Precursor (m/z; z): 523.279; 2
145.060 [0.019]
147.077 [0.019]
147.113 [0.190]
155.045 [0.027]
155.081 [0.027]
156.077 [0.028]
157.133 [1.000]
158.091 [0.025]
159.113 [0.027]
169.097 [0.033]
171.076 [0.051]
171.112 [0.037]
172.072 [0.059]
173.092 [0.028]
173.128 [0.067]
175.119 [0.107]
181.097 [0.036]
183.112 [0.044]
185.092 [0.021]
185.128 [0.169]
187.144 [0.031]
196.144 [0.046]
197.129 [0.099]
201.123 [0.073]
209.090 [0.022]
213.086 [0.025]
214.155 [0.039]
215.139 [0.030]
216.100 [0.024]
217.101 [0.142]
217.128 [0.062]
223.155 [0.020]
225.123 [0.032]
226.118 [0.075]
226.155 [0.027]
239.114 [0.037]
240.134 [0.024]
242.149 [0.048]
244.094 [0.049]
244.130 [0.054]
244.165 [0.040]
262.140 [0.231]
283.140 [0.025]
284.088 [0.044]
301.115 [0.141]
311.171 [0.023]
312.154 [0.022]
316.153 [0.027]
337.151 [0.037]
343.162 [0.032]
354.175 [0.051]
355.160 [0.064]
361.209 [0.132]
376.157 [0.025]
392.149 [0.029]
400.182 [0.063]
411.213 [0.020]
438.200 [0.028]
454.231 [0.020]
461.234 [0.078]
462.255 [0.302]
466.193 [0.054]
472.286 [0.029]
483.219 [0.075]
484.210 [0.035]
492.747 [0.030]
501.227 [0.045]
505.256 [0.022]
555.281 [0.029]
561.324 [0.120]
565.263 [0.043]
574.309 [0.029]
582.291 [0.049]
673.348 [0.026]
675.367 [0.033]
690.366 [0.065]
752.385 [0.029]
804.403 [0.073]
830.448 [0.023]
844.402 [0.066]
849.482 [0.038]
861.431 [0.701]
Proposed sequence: AIGNEVTVDK
P(correct): 99%
Also possible: none close
Bond coverage: 8 of 9
Protein: Cell division cycle protein 16 homolog (CDC16, Q13042)
Species: Homo sapiens
Precursor neutral mass: 1044.543 Da
Order not fixed by the main ion series: A1-I2
Ion assignments: y1 (147.11), a2 (157.13), internal-IG (171.11), internal-GN (172.07), internal-VT-CO (173.13), internal-VT-H2O (183.11), b2 (185.13), internal-VT (201.12), a3 (214.16), internal-NE-CO (216.10), b3 (242.15), internal-NE (244.09), y2-H2O (244.13), y2 (262.14), internal-GNE (301.12), internal-NEV (343.16), y3 (361.21), internal-GNEV (400.18), y4 (462.26), y5 (561.32), y6 (690.37), y7 (804.40), y8-NH3 (844.40), y8 (861.43)

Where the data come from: The sample derives from Homo sapiens. The sample: material: cells; extract: streptavidin pull-down of biotinylated proteins. Enzymatic digestion was performed using trypsin. Which instrument? Q Exactive HF. Fragments with a clear isotope pattern were recalculated as singly charged ions.